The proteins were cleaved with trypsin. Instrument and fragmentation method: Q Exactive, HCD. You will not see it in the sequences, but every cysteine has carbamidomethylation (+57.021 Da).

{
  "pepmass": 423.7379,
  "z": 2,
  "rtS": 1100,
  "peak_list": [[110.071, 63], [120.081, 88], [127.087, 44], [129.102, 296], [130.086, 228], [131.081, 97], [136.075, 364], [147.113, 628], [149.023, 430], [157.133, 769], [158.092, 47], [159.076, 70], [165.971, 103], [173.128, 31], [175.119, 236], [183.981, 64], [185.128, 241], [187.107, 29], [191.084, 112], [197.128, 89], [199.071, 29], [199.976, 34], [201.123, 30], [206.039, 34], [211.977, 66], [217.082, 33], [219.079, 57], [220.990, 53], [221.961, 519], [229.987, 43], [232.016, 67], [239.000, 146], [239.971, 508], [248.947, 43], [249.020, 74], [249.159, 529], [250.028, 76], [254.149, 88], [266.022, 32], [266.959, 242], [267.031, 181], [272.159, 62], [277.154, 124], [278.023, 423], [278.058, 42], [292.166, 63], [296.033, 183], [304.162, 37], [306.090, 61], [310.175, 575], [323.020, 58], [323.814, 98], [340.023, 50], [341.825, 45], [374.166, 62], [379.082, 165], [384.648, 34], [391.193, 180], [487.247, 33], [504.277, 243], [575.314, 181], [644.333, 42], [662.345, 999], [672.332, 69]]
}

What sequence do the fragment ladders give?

The neutral mass calculated from the precursor m/z 423.7379 and charge 2+ is 845.461 Da.

y series | from C-terminus | start H2O + H+ (19.018):
y1 175.119: +156.101 = R
y2 304.162: +129.043 = E
y3 391.193: +87.031 = S
y4 504.277: +113.084 = L/I
y5 575.314: +71.037 = A
y6 662.345: +87.031 = S
Mass difference, last y ion to MH+: 184.12 = perhaps A + L/I (order unknown)

Reading the b ions from the N-terminus, with a proton (1.007) as the start:
b2 185.128: +184.121 = perhaps A + L/I (order unknown)
b3 272.159: +87.031 = S

What the steps support is {184.121}SALSER; they leave the rest open. Any L could be I.

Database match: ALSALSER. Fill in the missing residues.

The gap of 184.121 is AL, calculated 184.121.
Whole peptide: calculated 845.461 Da, measured 845.461.

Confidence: very strong, 99%
Labelled peaks: 175.119 -> y1 | 304.162 -> y2 | 391.193 -> y3 | 504.277 -> y4 | 575.314 -> y5 | 662.345 -> y6 | 185.128 -> b2 | 272.159 -> b3 | 158.092 -> y1-NH3 | 374.166 -> y3-NH3 | 487.247 -> y4-NH3 | 644.333 -> y6-H2O | 254.149 -> b3-H2O | 157.133 -> a2